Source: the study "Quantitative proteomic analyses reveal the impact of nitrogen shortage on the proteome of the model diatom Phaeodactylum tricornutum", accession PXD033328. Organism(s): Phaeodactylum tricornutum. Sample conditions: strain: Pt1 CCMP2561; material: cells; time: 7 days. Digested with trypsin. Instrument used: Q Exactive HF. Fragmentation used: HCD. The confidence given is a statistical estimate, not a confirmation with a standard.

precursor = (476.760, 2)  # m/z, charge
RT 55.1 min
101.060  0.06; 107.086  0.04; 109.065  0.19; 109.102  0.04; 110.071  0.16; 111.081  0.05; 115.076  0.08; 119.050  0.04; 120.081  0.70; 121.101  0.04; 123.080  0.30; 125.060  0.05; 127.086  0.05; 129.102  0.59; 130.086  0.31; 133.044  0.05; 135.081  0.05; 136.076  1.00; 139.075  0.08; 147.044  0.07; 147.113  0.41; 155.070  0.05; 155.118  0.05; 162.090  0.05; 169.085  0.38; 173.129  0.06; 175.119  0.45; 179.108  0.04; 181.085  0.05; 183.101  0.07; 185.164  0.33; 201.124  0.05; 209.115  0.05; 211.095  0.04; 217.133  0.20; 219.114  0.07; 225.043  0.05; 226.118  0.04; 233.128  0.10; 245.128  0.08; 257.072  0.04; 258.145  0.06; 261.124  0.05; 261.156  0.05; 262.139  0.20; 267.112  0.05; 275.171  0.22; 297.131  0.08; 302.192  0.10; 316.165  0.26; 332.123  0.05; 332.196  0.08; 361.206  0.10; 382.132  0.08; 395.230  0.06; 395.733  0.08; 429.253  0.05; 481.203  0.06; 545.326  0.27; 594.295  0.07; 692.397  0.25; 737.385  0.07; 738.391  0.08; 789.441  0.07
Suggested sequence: YPFALVDK, high
Mods: none
Calculated mass: 951.5066 Da
Source protein: 3-hydroxyacyl-[acyl-carrier-protein] dehydratase (PTTT1_LOCUS49692, A0A8J9SHF7)
Residues: 67-74
Precursor neutral mass: 951.505 Da
Order taken from the database: A4-L5
Explained peaks: y1 at 147.11, y2 at 262.14, y3 at 361.21, y5 at 545.33, y6 at 692.40, y7 at 789.44, y7++ at 395.23, b2 at 261.12, y1-H2O at 129.10, y1-NH3 at 130.09, a2 at 233.13, int(PFA) at 316.17, int(FAL) at 332.20, F immonium at 120.08, Y immonium at 136.08